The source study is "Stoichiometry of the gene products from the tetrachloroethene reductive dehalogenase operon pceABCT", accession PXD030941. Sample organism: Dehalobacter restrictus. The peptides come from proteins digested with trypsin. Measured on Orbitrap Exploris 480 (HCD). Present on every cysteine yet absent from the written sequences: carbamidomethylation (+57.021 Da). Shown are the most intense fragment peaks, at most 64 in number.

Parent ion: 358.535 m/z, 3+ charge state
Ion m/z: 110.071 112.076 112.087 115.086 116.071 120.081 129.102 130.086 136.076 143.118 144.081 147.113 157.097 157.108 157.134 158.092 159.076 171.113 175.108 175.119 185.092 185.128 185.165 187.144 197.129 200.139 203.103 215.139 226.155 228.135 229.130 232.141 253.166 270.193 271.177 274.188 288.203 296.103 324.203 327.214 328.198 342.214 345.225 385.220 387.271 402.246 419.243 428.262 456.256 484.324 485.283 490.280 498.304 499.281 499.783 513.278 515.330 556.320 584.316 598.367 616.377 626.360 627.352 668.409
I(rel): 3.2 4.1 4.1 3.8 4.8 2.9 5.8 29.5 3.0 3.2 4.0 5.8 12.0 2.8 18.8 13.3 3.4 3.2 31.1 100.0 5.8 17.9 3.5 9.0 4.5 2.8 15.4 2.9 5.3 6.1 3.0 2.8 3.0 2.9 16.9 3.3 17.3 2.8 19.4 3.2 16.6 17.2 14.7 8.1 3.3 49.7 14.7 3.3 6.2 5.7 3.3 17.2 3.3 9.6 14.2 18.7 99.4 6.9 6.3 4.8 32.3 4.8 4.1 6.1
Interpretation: RIGEGAAMIR, probability 99%
Monoisotopic mass: 1072.5811 Da
Intensity explained: 31%
Protein: Pyridoxal 5'-phosphate synthase subunit PdxS (pdxS, A0A857DLT2)
Precursor neutral mass: 1072.583 Da
Order not shown by the fragments: R1-I2
Labelled peaks: 175.119: y1, 513.278: b5, 288.203: y2, 490.280: y4, 271.177: y2-NH3, 419.243: y3, 158.092: y1-NH3, 556.320: a6, 584.316: b6, 456.256: b4, 112.087: R-NH3 immonium, 428.262: a4, 485.283: a5, 327.214: b3, 253.166: b2-NH3, 270.193: b2, 157.108: y1-H2O